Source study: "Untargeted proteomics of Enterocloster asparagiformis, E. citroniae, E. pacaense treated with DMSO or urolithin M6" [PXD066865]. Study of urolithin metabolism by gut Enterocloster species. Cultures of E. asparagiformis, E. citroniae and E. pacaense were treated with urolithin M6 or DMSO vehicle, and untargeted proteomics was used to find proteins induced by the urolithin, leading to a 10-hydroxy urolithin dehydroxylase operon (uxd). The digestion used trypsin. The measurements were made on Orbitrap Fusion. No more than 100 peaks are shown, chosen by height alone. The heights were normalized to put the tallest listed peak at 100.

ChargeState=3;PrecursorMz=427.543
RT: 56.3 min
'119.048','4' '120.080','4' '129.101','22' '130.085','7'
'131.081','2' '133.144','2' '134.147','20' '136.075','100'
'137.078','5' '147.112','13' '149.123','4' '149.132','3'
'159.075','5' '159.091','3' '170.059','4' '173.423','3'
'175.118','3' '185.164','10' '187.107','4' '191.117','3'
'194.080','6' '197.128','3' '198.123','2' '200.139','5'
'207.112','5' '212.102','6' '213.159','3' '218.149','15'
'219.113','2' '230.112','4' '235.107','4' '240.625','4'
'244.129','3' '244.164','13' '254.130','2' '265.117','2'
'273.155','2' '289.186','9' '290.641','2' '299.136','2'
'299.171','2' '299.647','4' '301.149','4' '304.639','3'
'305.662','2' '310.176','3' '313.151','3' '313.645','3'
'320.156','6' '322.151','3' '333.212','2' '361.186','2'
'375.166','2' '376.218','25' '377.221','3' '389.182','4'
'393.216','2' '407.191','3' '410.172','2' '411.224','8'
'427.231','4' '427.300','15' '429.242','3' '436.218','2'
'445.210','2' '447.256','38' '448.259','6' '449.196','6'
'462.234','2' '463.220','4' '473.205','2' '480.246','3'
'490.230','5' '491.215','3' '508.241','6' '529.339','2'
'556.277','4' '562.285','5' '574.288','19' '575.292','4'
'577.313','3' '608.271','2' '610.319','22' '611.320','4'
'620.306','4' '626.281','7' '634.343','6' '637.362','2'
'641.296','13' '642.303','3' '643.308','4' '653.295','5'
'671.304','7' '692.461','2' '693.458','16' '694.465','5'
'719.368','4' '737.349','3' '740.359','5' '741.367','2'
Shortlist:
* N(+0.98)KYTYYASAAK | 99%
Formula: C59H85N13O19
Calculated mass: 1279.6085 Da
Matched intensity: 58%
Backbone bonds with an ion: 9 of 10
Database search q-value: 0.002
Residues whose order the peaks leave open: N1-K2
Peaks accounted for: {"129.101": "y1-H2O", "130.085": "y1-NH3", "131.081": "int AS-CO", "136.075": "imm(Y)", "137.078": "imm(Y) isotope", "147.112": "y1", "159.075": "int AS", "200.139": "y2-H2O", "207.112": "int YA-CO", "212.102": "int ASA-H2O", "218.149": "y2", "230.112": "int ASA", "235.107": "int YA", "244.129": "b2", "265.117": "int YT", "289.186": "y3", "301.149": "int ASAA", "305.662": "y6 2+", "376.218": "y4", "377.221": "y4 isotope", "389.182": "b3-H2O", "393.216": "int KYT", "407.191": "b3", "429.242": "y5-H2O", "447.256": "y5", "448.259": "y5 isotope", "480.246": "a4", "490.230": "b4-H2O", "491.215": "b4-NH3", "508.241": "b4", "556.277": "int KYTY", "574.288": "y10-H2O 2+", "610.319": "y6", "611.320": "y6 isotope", "643.308": "a5", "653.295": "b5-H2O", "671.304": "b5"}